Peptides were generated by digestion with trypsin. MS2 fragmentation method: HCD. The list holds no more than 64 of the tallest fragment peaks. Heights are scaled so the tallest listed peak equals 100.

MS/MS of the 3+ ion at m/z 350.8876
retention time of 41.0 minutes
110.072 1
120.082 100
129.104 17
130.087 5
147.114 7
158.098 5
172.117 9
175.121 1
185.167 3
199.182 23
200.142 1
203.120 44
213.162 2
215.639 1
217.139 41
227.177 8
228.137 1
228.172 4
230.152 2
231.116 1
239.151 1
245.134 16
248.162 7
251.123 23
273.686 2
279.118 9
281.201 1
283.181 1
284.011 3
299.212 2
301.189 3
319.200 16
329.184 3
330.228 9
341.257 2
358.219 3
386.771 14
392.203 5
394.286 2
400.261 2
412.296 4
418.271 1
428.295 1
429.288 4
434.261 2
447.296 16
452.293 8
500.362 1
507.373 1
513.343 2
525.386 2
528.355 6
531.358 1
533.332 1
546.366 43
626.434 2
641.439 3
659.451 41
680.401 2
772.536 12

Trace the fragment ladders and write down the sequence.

Converting the precursor at m/z 350.8876 (3+) to neutral mass gives 1049.641 Da.

Series: y; read from: C-terminus; start: water plus a proton (19.018):
y1 147.114: +128.096 = K
y2 248.162: +101.048 = T
y3 319.200: +71.038 = A
y4 447.296: +128.096 = K
y5 546.366: +99.070 = V
y6 659.451: +113.085 = L/I
y7 772.536: +113.085 = L/I
Difference between MH+ and the last y ion: 278.11 = a gap that fits F + M (order open)

b ladder as read from the N-terminus, with a proton (1.007) as the base:
b2 279.118: +278.111 = a gap that fits F + M (order open)
b3 392.203: +113.085 = L/I

Sequence with mass gaps: {278.111}LLVKATK. Any L could be I.

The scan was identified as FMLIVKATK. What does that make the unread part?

278.111: FM, 278.109 by calculation
Peptide mass: 1049.631 Da (calculated).

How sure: 0.99
Peaks accounted for:
120.082  Imm-F
129.104  y(1)-H2O
130.087  y(1)-NH3
147.114  y(1)
185.167  internal-IV-CO
199.182  internal-LI-CO
200.142  internal-KA
213.162  internal-IV
215.639  y(4)-NH3 2+
217.139  internal-ML-CO
227.177  internal-LI
228.172  internal-VK
230.152  y(2)-H2O
245.134  internal-ML
248.162  y(2)
251.123  a(2)
273.686  y(5) 2+
279.118  b(2)
299.212  internal-VKA
301.189  y(3)-H2O
319.200  y(3)
330.228  y(6) 2+
341.257  internal-IVK
358.219  b(6)-NH3 2+
386.771  y(7) 2+
392.203  b(3)
400.261  internal-VKAT
412.296  internal-IVKA
429.288  y(4)-H2O
447.296  y(4)
452.293  y(8) 2+
528.355  y(5)-H2O
546.366  y(5)
641.439  y(6)-H2O
659.451  y(6)
772.536  y(7)